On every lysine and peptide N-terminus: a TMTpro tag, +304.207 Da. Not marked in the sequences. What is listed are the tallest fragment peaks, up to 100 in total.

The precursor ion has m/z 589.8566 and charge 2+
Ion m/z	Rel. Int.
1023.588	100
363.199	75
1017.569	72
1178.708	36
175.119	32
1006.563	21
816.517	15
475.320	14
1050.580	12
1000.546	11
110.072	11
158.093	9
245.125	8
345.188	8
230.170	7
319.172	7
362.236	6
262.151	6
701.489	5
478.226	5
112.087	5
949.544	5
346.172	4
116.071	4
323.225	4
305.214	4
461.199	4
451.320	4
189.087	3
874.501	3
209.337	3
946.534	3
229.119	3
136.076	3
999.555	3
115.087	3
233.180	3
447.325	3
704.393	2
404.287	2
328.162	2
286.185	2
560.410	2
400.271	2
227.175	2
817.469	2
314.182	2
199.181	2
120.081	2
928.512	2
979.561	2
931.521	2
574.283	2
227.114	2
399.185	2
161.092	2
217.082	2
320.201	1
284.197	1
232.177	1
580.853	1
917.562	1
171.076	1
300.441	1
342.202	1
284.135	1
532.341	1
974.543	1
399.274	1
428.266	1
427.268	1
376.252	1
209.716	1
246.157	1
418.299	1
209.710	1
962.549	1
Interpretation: GLLLDTSR
How sure: 50%
Could also be: GILIDTSR (prob. 50%)
These differ only by I and L, which have the same mass.
Peaks accounted for (best match): 175.119 is y1 +R, 262.151 is y2 +S, 363.199 is y3 +T, 478.226 is y4 +D, 704.393 is y6 +LL, 362.236 is b1 +G, 475.320 is b2 +L, 701.489 is b4 +LL, 816.517 is b5 +D, 917.562 is b6 +T, 158.093 is y1-17, 245.125 is y2-17, 345.188 is y3-18, 346.172 is y3-17, 461.199 is y4-17, 574.283 is y5-17, 447.325 is a2, 560.410 is a3, 580.853 is precursor-18^2, 1178.708 is precursor, 342.202 is int(LLD), 112.087 is imm R-17, 305.214 is cleaved tag

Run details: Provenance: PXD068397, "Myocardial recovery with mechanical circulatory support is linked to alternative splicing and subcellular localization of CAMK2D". The sample under study is from Homo sapiens. Proteins were proteolysed with trypsin. Acquired on Q Exactive HF-X. Fragments with a clear isotope pattern were recalculated as singly charged ions.